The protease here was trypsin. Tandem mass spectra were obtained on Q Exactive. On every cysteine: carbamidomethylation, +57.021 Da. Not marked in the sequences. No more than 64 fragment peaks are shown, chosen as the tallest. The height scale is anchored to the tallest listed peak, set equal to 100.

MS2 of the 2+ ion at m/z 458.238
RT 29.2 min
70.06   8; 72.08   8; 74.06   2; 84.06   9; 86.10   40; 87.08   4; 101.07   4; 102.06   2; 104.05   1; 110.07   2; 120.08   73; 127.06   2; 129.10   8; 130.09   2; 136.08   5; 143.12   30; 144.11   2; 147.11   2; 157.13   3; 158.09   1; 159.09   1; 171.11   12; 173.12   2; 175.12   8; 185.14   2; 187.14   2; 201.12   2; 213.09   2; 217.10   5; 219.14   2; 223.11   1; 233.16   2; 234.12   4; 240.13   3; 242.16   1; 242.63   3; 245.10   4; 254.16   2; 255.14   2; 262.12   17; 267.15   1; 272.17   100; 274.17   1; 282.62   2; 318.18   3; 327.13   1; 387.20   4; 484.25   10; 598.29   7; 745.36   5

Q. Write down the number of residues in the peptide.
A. Residue count: 8.

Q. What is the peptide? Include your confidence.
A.
- GLFNPDPR (99%)

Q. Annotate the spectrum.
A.
y_1+: 175.12
y_2+: 272.17
y_3+: 387.20
y_4+: 484.25
y_4++: 242.63
y_5+: 598.29
y_6+: 745.36
b_2+: 171.11
b_3+: 318.18
y_1-NH3+: 158.09
y_2-H2O+: 254.16
y_2-NH3+: 255.14
a_2+: 143.12
int. FN-CO: 234.12
int. FN: 262.12
int. NPD: 327.13
imm. P: 70.06
imm. L/I: 86.10
imm. F: 120.08

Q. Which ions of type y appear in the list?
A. y1, y2, y3, y4, y5 and y6.

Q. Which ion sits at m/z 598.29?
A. It is y_5+ at m/z 598.29: the last 5 residues (NPDPR), charge 1+.

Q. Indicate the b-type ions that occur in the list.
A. b2 and b3.